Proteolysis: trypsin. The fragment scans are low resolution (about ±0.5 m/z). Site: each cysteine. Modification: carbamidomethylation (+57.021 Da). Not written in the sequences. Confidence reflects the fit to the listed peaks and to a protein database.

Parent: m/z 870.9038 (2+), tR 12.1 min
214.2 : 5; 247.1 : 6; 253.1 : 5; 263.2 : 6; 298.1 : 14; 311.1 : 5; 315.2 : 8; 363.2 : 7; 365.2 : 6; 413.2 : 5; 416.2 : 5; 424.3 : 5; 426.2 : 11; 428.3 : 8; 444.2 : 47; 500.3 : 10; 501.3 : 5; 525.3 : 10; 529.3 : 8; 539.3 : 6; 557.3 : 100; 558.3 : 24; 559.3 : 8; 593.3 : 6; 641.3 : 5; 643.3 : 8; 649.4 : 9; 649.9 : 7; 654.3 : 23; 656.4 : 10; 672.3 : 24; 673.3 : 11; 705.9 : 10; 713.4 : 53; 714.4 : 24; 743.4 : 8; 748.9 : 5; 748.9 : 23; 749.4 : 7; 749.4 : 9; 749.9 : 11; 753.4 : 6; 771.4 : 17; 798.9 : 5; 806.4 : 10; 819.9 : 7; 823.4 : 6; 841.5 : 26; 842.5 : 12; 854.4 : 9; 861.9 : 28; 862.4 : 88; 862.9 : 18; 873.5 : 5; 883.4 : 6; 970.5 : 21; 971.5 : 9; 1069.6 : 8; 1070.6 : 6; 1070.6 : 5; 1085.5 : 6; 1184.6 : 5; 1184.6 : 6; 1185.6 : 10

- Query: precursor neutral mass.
  That works out to 1739.793 Da: (m/z − 1.00728) × 2.

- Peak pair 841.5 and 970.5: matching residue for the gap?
  A residue mass of 129.0, that of glutamate (E), matches the observed gap of 129.0.

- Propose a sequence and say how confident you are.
  EDAQLDVEQGVGHTDK (0.99)

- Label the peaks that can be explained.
  m/z 298.1: b3-H2O
m/z 363.2: y3
m/z 416.2: a4
m/z 426.2: b4-H2O
m/z 444.2: b4
m/z 500.3: y4
m/z 529.3: a5
m/z 557.3: y5 or b5
m/z 649.4: y12(2+)
m/z 654.3: b6-H2O
m/z 656.4: y6
m/z 672.3: b6
m/z 673.3: b6 13C
m/z 713.4: y7
m/z 714.4: y7 13C
m/z 743.4: a7
m/z 748.9: y14(2+)
m/z 753.4: b7-H2O
m/z 771.4: b7
m/z 806.4: y15(2+)
m/z 823.4: y8-H2O
m/z 841.5: y8
m/z 842.5: y8 13C
m/z 861.9: prec-H2O(2+)
m/z 883.4: b8-NH3
m/z 970.5: y9
m/z 971.5: y9 13C
m/z 1069.6: y10
m/z 1070.6: y10 13C
m/z 1085.5: b10

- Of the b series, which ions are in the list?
  b4, b6, b7 and b10.

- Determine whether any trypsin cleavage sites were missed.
  Count: 0.

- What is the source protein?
  Protein SSO1 (SSO1, P32867), residues 236 to 251.